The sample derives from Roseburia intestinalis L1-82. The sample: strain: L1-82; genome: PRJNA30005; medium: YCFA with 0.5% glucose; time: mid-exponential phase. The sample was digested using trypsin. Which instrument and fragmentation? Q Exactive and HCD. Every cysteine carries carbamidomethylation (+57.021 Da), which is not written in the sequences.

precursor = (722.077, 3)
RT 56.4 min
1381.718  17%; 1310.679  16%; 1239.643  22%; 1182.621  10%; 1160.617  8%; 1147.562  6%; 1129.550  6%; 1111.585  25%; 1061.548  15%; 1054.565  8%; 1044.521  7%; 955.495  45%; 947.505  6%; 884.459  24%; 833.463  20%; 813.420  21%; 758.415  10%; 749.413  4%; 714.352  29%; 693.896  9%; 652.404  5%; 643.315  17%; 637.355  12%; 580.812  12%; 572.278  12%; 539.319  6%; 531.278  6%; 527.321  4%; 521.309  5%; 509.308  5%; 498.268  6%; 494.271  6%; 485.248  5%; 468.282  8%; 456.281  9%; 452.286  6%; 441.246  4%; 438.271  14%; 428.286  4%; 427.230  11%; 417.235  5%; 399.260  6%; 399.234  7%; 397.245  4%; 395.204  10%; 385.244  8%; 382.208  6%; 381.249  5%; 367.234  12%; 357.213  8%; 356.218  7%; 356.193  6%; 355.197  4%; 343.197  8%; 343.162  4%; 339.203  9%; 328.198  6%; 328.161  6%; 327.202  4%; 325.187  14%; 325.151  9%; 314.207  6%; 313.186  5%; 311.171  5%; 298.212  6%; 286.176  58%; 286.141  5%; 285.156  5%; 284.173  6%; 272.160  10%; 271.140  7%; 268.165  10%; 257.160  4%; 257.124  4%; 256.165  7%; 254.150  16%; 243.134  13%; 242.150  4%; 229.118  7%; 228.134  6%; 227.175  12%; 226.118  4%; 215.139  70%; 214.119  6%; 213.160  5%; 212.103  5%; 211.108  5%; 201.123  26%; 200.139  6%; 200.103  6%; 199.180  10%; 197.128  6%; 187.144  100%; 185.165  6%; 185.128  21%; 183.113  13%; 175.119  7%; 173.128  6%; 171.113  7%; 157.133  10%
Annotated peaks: y2 +HK at 284.17 | y4 +NS at 485.25 | y5 +S at 572.28 | y6 +A at 643.32 | y7 +A at 714.35 | y8 +V at 813.42 | y9 +A at 884.46 | y10 +A at 955.50 | y11 +V at 1054.57 | y12 +G at 1111.59 | y13 +A at 1182.62 | y14 +G at 1239.64 | y15 +A at 1310.68 | y16 +A at 1381.72 | b2 +TI at 215.14 | b3 +A at 286.18 | b4 +L at 399.26 | b2-H2O at 197.13 | b3-H2O at 268.17 | b4-H2O at 381.25 | b5-H2O at 452.29 | b6-H2O at 539.32 | b7-H2O at 652.40 | a2 at 187.14 | int. IA-CO at 157.13 | int. VA at 171.11 | int. SL-CO at 173.13 | int. SL-H2O at 183.11 | int. IA at 185.13 | int. LI-CO at 199.18 | int. AAG at 200.10 | int. SL at 201.12 | int. LI at 227.18 | int. AGV at 228.13 | int. VAA at 242.15 | int. LAS-H2O at 254.15 | int. ALA at 256.17 | int. AGAG at 257.12 | int. AAGA at 271.14 | int. LAS at 272.16 | int. GAGV at 285.16 | int. IAL at 298.21 | int. IAAG at 313.19 | int. SLI at 314.21 | int. ALAS at 343.20 | int. LASL at 385.24
Peptide: TIALASLIAAGAGVAAVAASNSHK, very high, 99%
Modifications: none | Calculated monoisotopic mass: 2163.2012 Da | Matched intensity: 65% | Bond coverage: 17 of 23 | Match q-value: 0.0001 | Protein match: Oleate hydratase (RIL182_03351, C7G8R7) | Residues: 7-30 | Species: Roseburia intestinalis | Measured neutral mass: 2163.209 Da